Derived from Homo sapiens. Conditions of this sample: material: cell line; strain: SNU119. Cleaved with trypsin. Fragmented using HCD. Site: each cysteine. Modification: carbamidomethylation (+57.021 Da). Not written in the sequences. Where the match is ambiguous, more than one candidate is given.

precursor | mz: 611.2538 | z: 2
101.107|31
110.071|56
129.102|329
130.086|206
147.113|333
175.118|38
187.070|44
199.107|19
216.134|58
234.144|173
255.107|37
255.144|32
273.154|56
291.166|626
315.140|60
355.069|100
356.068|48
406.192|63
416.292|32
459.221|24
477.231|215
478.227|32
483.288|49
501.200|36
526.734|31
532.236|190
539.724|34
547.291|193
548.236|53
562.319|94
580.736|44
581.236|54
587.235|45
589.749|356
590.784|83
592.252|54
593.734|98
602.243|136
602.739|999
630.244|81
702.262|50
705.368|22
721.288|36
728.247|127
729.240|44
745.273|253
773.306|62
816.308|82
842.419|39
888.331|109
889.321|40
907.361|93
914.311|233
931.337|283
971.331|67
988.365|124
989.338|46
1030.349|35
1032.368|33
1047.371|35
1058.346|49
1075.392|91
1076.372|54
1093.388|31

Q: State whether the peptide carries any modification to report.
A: Yes. What should be reported: carbamylation on the N-terminus.

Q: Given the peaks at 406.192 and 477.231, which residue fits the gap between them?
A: The step is 71.039; alanine (A) has residue mass 71.037 and matches it.

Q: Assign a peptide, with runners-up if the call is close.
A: [+43.0058]-DRGEEDADGSK 0.99

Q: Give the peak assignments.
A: imm. K at 101.107 | y(1)-18 at 129.102 | y(1)-17 at 130.086 | y(1) at 147.113 | int. GE at 187.070 | y(2)-18 at 216.134 | y(2) at 234.144 | y(3)-18 at 273.154 | y(3) at 291.166 | b(2) at 315.140 | y(4) at 406.192 | y(5)-18 at 459.221 | y(5) at 477.231 | b(4) at 501.200 | y(10)^2 at 532.236 | y(6) at 592.252 | precursor-18^2 at 602.243 | precursor-17^2 at 602.739 | b(5) at 630.244 | y(7) at 721.288 | b(6)-17 at 728.247 | b(6) at 745.273 | b(7) at 816.308 | y(9) at 907.361 | b(8)-17 at 914.311 | b(8) at 931.337 | b(9)-17 at 971.331 | b(9) at 988.365 | b(10) at 1075.392

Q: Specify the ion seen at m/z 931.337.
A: That peak, m/z 931.337, is b(8): the first 8 residues (DRGEEDAD), charge 1+.

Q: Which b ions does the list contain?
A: b2, b4, b5, b6, b7, b8, b9 and b10.